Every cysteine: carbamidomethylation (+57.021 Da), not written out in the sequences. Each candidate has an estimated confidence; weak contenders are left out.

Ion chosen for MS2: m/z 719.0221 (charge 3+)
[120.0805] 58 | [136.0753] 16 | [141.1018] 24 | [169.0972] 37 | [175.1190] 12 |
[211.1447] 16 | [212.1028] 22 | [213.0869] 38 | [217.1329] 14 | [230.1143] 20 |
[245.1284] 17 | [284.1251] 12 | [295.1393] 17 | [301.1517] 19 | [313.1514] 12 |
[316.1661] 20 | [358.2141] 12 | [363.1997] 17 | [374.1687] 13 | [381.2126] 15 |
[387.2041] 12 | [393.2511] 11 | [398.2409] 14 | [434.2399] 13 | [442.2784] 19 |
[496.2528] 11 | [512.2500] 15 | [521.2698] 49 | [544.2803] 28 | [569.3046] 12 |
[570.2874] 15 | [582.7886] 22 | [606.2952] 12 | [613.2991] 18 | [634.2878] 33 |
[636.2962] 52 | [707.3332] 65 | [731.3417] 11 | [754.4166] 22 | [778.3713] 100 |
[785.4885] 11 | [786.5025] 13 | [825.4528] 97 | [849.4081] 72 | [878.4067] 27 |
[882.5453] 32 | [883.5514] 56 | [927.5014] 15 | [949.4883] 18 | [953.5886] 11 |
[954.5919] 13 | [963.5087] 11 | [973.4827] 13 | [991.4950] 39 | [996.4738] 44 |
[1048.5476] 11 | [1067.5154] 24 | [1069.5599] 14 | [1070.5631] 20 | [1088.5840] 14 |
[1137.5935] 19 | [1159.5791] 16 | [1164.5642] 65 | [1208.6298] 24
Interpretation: SSQAM(ox)LPFLPAFAAADSASTR, probability 0.99
Modifications: oxidation on M5; Precursor mass error: +1.4 ppm; Cleavages seen: 15 of 20; Source protein: Uncharacterized protein (TGME49_306190, A0A125YVN5); Position in protein: 218-238; Neutral mass: 2154.044 Da
Peak labels: 175.1190 = y1 | 363.1997 = y3 | 434.2399 = y4 | 521.2698 = y5 | 636.2962 = y6 | 707.3332 = y7 | 778.3713 = y8 | 849.4081 = y9 | 996.4738 = y10 | 1067.5154 = y11 | 1164.5642 = y12 | 582.7886 = y12^2 | 374.1687 = b4 | 634.2878 = b6 | 731.3417 = b7 | 878.4067 = b8 | 991.4950 = b9 | 1159.5791 = b11 | 570.2874 = b6-CH4SO | 927.5014 = b9-CH4SO | 973.4827 = b9-H2O | 606.2952 = a6 | 141.1018 = int PA-CO | 169.0972 = int PA | 217.1329 = int PF-CO | 245.1284 = int PF | 316.1661 = int PAF | 358.2141 = int LPF | 387.2041 = int PAFA | 120.0805 = imm(F)
Looks chimeric with: LPPPPLSPNSSLAPPPVVVFK, charge 3, m/z 718.42; its peaks: 211.1447 = b2 | 393.2511 = y3 | 785.4885 = y7 | 882.5453 = y8 | 953.5886 = y9

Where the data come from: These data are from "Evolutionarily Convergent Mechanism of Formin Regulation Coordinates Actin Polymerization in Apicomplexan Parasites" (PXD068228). organism=Toxoplasma gondii ME49. Recorded for this sample: strain: ME49; extract: in-gel tryptic digest. The peptides result from digestion with trypsin. Instrument used: Orbitrap Eclipse.